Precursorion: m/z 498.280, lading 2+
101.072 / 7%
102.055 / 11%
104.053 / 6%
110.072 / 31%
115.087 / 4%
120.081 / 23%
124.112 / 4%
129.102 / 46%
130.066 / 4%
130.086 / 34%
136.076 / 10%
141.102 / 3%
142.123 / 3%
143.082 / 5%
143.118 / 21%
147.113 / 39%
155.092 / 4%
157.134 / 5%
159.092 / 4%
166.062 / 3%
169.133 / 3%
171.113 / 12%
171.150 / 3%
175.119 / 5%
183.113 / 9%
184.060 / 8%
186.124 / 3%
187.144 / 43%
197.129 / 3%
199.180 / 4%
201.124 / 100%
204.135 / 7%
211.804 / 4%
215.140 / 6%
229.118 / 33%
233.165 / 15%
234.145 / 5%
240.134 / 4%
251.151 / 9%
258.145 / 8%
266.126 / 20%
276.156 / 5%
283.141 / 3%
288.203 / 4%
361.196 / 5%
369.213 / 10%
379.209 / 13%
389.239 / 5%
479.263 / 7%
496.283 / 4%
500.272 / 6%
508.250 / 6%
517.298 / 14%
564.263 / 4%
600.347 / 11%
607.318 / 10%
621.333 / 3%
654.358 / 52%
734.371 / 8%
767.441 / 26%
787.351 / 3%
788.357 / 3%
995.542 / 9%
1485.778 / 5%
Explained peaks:
- 147.113: y1
- 276.156: y2
- 389.239: y3
- 517.298: y4
- 654.358: y5
- 767.441: y6
- 229.118: b2
- 479.263: b4
- 240.134: b4++
- 607.318: b5
- 129.102: y1-H2O
- 130.086: y1-NH3
- 258.145: y2-H2O
- 500.272: y4-NH3
- 201.124: a2
- 251.151: internal-IH
- 266.126: internal-HQ
- 379.209: internal-IHQ
- 508.250: internal-HQLE
- 101.072: imm Q
- 102.055: imm E
- 110.072: imm H
First choice: DLIHQLEK
Assignment confidence: confident, 99%
Chemical formula: C44H74N12O14
Calculated mass: 994.5447 Da
Intensity explained: 62%
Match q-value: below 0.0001
Organism: Bacillus subtilis
Neutral mass: 994.545 Da
Stretches of unproven order: D1-L2

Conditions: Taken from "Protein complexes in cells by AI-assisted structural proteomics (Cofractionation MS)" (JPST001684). Species sampled: Bacillus subtilis subsp. subtilis str. 168. Sample conditions: strain: 168. Digestion: trypsin. For these measurements the instrument was Q Exactive.